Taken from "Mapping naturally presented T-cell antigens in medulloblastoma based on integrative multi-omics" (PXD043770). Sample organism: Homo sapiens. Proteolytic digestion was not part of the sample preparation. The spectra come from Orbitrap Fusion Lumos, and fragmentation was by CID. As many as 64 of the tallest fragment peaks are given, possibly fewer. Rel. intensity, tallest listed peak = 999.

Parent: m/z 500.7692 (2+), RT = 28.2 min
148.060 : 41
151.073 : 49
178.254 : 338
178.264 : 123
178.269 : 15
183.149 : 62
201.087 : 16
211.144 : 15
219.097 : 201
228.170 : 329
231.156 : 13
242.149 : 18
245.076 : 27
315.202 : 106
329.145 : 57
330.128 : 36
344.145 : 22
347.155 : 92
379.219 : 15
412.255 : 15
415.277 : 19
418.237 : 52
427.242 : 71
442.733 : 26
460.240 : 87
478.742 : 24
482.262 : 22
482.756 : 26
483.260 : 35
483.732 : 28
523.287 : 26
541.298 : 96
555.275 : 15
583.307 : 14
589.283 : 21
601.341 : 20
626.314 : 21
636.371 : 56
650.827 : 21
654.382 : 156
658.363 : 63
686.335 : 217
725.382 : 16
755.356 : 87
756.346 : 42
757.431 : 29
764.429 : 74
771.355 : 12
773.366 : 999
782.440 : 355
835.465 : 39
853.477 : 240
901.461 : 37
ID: VKSPELQAE, 99%
Chemical formula: C43H73N11O16
Theoretical neutral mass: 999.5237 Da
Mass error: +0.2 ppm
Share of listed intensity explained: 77%
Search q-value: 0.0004
Species: Homo sapiens
Fragment annotation: 148.06: y1 +E | 219.10: y2 +A | 347.16: y3 +Q | 460.24: y4 +L | 589.28: y5 +E | 686.34: y6 +P | 773.37: y7 +S | 901.46: y8 +K | 228.17: b2 +VK | 315.20: b3 +S | 412.26: b4 +P | 541.30: b5 +E | 654.38: b6 +L | 782.44: b7 +Q | 853.48: b8 +A | 427.24: b8++ | 201.09: y2-H2O | 329.15: y3-H2O | 330.13: y3-NH3 | 755.36: y7-H2O | 756.35: y7-NH3 | 211.14: b2-NH3 | 523.29: b5-H2O | 636.37: b6-H2O | 764.43: b7-H2O | 835.47: b8-H2O | 418.24: b8-H2O++ | 242.15: int(LQ)